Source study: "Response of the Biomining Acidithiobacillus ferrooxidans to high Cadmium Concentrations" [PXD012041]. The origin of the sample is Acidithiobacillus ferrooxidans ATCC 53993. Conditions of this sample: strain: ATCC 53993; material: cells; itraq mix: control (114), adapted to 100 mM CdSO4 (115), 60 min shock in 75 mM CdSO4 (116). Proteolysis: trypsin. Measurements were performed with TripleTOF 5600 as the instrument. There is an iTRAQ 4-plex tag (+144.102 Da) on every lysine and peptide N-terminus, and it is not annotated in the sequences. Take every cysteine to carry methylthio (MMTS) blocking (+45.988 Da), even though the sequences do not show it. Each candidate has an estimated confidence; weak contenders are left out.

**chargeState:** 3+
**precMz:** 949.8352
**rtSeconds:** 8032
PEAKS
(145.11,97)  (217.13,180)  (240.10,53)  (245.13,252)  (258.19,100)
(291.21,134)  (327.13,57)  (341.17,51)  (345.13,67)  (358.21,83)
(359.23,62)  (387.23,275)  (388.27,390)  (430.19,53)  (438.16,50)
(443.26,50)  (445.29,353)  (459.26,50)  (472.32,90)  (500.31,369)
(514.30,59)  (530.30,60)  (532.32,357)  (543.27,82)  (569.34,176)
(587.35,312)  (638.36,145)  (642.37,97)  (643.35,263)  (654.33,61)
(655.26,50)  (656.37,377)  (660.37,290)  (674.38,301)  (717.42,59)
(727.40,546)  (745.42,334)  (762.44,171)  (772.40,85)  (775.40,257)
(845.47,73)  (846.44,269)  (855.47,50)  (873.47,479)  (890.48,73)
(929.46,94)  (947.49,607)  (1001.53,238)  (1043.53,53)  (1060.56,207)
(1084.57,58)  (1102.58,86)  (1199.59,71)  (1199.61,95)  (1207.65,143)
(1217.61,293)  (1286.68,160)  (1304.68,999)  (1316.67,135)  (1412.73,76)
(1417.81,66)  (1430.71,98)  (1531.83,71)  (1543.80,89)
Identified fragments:
291.21 → y(1) +K
388.27 → y(2) +P
445.29 → y(3) +G
532.32 → y(4) +S
660.37 → y(5) +Q
775.40 → y(6) +D
846.44 → y(7) +A
947.49 → y(8) +T
1060.56 → y(9) +I
1207.65 → y(10) +F
1304.68 → y(11) +P
1531.83 → y(13) +NL
258.19 → b(1) +I
387.23 → b(2) +E
500.31 → b(3) +L
587.35 → b(4) +S
674.38 → b(5) +S
745.42 → b(6) +A
873.47 → b(7) +Q
1001.53 → b(8) +Q
1102.58 → b(9) +T
1217.61 → b(10) +D
1316.67 → b(11) +V
1430.71 → b(12) +N
1543.80 → b(13) +L
514.30 → y(4)-H2O
642.37 → y(5)-H2O
643.35 → y(5)-NH3
929.46 → y(8)-H2O
1043.53 → y(9)-NH3
1286.68 → y(11)-H2O
569.34 → b(4)-H2O
656.37 → b(5)-H2O
727.40 → b(6)-H2O
855.47 → b(7)-H2O
1084.57 → b(9)-H2O
1199.61 → b(10)-H2O
359.23 → a(2)
472.32 → a(3)
717.42 → a(6)
845.47 → a(7)
217.13 → int(PF-CO)
245.13 → int(PF)
358.21 → int(LPF)
145.11 → intact tag
Candidates: {"IELSSAQQTDVNLPFITADQSGPK": "99%"}
Mods: only the fixed ones; Elemental formula: C119[13C]6H203N31[15N]2O42; Calculated mass: 2846.4905 Da; Precursor mass error: -2.4 ppm; Backbone bonds with an ion: 23 of 23; From protein: Chaperone protein DnaK (dnaK, B5ENA3); Order not shown by the fragments: none